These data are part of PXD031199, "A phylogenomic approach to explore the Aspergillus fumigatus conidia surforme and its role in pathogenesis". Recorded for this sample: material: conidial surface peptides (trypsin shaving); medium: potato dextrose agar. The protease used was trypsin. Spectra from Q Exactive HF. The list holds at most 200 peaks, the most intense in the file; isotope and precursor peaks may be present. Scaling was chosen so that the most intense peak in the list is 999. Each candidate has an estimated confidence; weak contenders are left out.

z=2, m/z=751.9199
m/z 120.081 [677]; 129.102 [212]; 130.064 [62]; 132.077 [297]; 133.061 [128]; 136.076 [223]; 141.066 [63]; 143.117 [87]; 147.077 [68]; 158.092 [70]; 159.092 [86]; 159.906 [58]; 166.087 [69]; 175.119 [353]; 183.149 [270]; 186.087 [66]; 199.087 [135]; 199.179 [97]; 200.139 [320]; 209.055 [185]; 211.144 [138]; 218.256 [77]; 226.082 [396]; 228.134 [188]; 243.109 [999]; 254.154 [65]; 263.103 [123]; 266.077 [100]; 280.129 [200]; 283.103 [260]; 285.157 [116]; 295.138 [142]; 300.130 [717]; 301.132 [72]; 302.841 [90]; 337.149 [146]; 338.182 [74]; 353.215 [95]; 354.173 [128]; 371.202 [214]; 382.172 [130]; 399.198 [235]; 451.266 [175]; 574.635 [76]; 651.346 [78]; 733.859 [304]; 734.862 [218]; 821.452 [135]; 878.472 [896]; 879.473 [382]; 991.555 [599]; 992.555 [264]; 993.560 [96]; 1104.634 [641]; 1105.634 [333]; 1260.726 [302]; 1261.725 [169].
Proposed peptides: {"KTNQYIFRLYR at M+1": 0.30, "other": 0.70}
Measured neutral mass: 1501.825 Da (M+1 peak)
Annotated peaks:
| m/z | ion |
|---|---|
| 175.119 | y1+ |
| 338.182 | y2+ |
| 451.266 | y3+ |
| 158.092 | y1-NH3+ |
| 120.081 | F immonium |
| 136.076 | Y immonium |